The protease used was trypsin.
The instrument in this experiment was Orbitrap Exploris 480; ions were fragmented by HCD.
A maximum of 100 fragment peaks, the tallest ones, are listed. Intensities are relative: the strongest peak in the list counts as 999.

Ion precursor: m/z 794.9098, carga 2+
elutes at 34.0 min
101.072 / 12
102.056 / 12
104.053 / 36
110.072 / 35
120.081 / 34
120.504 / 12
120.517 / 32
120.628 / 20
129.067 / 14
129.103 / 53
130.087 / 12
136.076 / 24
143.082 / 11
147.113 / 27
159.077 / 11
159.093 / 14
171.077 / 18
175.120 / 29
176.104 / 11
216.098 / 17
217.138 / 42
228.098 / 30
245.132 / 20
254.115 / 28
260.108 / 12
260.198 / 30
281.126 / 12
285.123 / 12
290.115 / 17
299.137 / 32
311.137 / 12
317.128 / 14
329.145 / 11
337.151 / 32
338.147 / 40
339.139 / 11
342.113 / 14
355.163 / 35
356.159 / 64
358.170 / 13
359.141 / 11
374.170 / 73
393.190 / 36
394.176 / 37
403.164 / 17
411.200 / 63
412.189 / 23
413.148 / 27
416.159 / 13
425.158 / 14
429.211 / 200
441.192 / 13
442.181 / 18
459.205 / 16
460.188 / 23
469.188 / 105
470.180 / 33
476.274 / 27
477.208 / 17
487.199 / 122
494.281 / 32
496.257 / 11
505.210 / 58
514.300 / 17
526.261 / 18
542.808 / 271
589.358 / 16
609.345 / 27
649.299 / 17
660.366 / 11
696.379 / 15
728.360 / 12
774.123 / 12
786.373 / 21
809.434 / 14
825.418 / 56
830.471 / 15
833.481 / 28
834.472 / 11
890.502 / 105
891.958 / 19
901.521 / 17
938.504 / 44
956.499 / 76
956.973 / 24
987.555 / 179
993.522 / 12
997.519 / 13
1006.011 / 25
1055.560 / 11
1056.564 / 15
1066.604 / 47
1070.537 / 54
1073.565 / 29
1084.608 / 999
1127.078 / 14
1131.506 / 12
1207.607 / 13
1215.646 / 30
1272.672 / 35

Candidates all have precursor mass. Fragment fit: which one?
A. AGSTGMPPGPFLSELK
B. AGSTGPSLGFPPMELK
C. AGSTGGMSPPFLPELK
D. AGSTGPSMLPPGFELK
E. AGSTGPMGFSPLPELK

Candidate A.

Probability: 0.99
Interpreted peaks: 147.113 (y1 +K), 260.198 (y2 +L), 476.274 (y4 +SE), 589.358 (y5 +L), 833.481 (y7 +PF), 890.502 (y8 +G), 987.555 (y9 +P), 494.281 (y9++), 1084.608 (y10 +P), 542.808 (y10++), 1215.646 (y11 +M), 1272.672 (y12 +G), 129.067 (b2 +AG), 216.098 (b3 +S), 374.170 (b5 +TG), 505.210 (b6 +M), 129.103 (y1-H2O), 130.087 (y1-NH3), 1066.604 (y10-H2O), 299.137 (b4-H2O), 356.159 (b5-H2O), 487.199 (b6-H2O), 101.072 (a2), 159.077 (internal TG), 496.257 (internal PPGPF), 609.345 (internal PPGPFL), 102.056 (Imm-E), 104.053 (Imm-M), 120.081 (Imm-F)
Probable co-eluting peptide: ESWLHNSFEPVVFASHPELR, 3+, precursor 794.40. Ions: 175.120 (y1), 403.164 (b3), 514.300 (y4), 809.434 (y7), 956.499 (y8)